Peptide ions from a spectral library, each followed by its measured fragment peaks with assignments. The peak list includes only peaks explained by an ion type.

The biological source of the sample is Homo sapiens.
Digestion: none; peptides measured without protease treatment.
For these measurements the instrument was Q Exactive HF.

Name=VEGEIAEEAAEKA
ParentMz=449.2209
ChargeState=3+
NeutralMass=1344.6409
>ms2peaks
102.055 <1.000> [immonium E]
201.124 <0.280> [a2]
218.150 <0.446> [y2]
229.120 <0.268> [b2]
286.141 <0.110> [b3]
300.157 <0.191> [internal GEI]
312.120 <0.105> [internal AEE-H2O]
329.181 <0.192> [y3-H2O]
330.128 <0.073> [internal AEE]
347.192 <0.229> [y3]
400.222 <0.069> [y4-H2O]
401.196 <0.073> [y4-NH3]
415.181 <0.295> [b4]
418.229 <0.411> [y4]
429.200 <0.123> [internal EGEI]
489.267 <0.430> [y5]
528.272 <0.182> [b5]
600.302 <0.117> [y6-H2O]
618.312 <0.212> [y6]
729.346 <0.067> [y7-H2O]
747.350 <0.106> [y7]
Conf.: 99%

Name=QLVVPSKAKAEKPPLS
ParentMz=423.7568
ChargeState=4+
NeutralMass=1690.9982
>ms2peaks
201.124 <0.130> [y2-H2O]
214.156 <0.097> [a2]
224.141 <0.265> [b2-H2O]
313.186 <0.173> [internal PSK]
316.188 <0.084> [y3]
323.208 <0.367> [b3-H2O]
324.198 <0.190> [b3-NH3]
384.225 <0.115> [internal PSKA]
413.239 <0.511> [y4]
418.247 <0.629> [y12+++]
511.823 <0.080> [b10++]
525.822 <0.117> [y10-H2O++]
534.826 <0.132> [y10++]
578.339 <0.357> [y11++]
617.858 <0.118> [y12-H2O++]
626.868 <1.000> [y12++]
741.404 <0.162> [y7]
869.507 <0.107> [y8]
940.533 <0.092> [y9]
Conf.: 99%